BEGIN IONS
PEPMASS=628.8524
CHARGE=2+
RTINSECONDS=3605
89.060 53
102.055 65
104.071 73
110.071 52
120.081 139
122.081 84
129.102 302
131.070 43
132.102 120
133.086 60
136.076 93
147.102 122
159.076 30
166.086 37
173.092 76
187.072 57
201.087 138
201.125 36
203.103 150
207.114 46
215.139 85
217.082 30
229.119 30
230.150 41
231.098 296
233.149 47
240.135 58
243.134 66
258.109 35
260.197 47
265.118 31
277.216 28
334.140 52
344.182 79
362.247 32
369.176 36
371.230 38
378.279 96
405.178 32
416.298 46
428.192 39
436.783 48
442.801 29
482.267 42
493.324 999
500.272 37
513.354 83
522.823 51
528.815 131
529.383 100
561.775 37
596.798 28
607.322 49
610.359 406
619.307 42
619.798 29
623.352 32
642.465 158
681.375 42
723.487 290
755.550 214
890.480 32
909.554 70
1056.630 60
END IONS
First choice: AEFGEPLPKRL, probability 0.99
Formula: C58H93N15O16; Calculated monoisotopic mass: 1255.6925 Da; Error: -1.8 ppm; Bonds covered: 7 of 10; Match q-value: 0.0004; From protein: Zinc finger protein 217 (ZNF217, O75362); Taxon: Homo sapiens
Identified fragments:
m/z 102.055: imm(E)
m/z 120.081: imm(F)
m/z 132.102: y1
m/z 173.092: a2
m/z 201.087: b2
m/z 334.140: EFG internal
m/z 362.247: y6^2
m/z 405.178: b4
m/z 416.298: y3
m/z 513.354: y4
m/z 528.815: y9^2
m/z 723.487: y6
m/z 909.554: y8
m/z 1056.630: y9

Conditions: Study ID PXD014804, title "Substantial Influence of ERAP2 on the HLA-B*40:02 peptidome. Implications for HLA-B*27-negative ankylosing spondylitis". organism=Homo sapiens. Experimental condition: strain: HMy2.C1R transfected with HLA-B*40:02; material: B lymphoblastoid cells; extract: HLA class I-bound peptides (W6/32 immunoaffinity, acid elution). The peptides were analyzed without enzymatic digestion. How were the spectra acquired? On Q Exactive, using HCD.